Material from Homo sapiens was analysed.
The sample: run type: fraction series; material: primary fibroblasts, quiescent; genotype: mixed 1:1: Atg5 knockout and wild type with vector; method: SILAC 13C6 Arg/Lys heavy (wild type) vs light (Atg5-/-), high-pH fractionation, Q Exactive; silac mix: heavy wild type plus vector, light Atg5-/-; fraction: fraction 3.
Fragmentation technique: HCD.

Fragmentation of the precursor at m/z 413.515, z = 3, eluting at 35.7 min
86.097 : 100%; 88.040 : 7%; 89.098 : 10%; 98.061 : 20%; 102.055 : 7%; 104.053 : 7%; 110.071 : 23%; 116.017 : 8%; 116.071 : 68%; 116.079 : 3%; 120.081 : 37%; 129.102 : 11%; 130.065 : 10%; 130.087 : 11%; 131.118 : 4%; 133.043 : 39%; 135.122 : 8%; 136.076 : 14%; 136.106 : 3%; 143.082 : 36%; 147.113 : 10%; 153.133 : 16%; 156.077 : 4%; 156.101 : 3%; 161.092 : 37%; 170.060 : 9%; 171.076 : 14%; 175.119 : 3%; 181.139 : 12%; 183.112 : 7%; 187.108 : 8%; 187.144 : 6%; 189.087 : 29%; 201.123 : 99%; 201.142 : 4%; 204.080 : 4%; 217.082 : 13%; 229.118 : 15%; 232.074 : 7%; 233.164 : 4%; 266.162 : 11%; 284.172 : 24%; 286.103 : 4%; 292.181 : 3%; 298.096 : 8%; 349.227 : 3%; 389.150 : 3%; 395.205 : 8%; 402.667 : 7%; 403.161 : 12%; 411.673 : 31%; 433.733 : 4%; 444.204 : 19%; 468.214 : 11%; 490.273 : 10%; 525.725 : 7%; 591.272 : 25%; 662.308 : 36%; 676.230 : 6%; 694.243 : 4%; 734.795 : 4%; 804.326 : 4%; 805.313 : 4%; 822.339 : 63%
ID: STDIC[+57.0215]AFC[+57.0215]HK (secure)
Elemental formula: C51H79N15O17S2; Calculated mass: 1237.5220 Da; Cleavages seen: 8 of 9; Order not shown by the fragments: S1-T2
Peak labels: {"86.10": "imm(L/I)", "88.04": "imm(D)", "110.07": "imm(H)", "120.08": "imm(F)", "129.10": "y1-18", "130.09": "y1-17", "133.04": "imm(C(cam))", "147.11": "y1", "161.09": "a2", "171.08": "b2-18", "189.09": "b2", "201.12": "internal DI-28", "204.08": "internal C[+57.0215]A-28", "217.08": "internal TD", "229.12": "internal DI", "232.07": "internal C[+57.0215]A", "266.16": "y2-18", "284.17": "y2", "286.10": "b3-18", "298.10": "internal C[+57.0215]H", "389.15": "internal DIC[+57.0215]", "403.16": "y6-17(2+)", "411.67": "y6(2+)", "444.20": "y3", "468.21": "y7(2+)", "525.73": "y8(2+)", "591.27": "y4", "662.31": "y5", "805.31": "y6-17", "822.34": "y6"}